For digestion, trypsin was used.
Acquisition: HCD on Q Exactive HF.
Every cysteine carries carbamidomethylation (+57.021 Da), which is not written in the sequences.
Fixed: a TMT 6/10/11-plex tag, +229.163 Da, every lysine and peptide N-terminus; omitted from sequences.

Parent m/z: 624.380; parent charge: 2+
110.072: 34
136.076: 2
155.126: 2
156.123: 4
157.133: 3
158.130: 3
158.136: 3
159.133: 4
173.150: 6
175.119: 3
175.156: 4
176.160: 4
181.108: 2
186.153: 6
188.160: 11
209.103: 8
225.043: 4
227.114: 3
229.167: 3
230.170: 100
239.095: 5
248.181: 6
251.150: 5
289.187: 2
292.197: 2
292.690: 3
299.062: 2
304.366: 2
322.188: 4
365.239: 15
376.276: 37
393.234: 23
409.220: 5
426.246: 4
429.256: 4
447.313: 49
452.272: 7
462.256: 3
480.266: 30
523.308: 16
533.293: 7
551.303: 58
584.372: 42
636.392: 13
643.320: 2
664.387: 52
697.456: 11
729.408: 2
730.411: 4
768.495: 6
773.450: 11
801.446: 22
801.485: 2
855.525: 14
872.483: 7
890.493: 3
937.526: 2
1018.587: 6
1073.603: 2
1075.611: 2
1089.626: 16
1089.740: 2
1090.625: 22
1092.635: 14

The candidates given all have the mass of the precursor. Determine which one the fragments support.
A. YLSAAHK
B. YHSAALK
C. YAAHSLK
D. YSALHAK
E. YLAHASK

Candidate D: YSALHAK. b and y ions matched in the spectrum: 6 for A, 4 for B, 4 for C, 12 for D and 4 for E.

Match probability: 99%
What each peak is: cleaved tag 230.170, b3 551.303, b4 664.387, y2 447.313, y3 584.372, y1 376.276, H immonium 110.072, b2 480.266, b1 393.234, b5 801.446, a3 523.308, a1 365.239, y6 855.525, a4 636.392, a5 773.450, y4 697.456, internal HA 209.103, a2 452.272, b3-H2O 533.293, b6 872.483, y5 768.495, internal SALH 409.220, internal LH 251.150, internal ALH 322.188, b2-H2O 462.256, Y immonium 136.076, internal HA-CO 181.108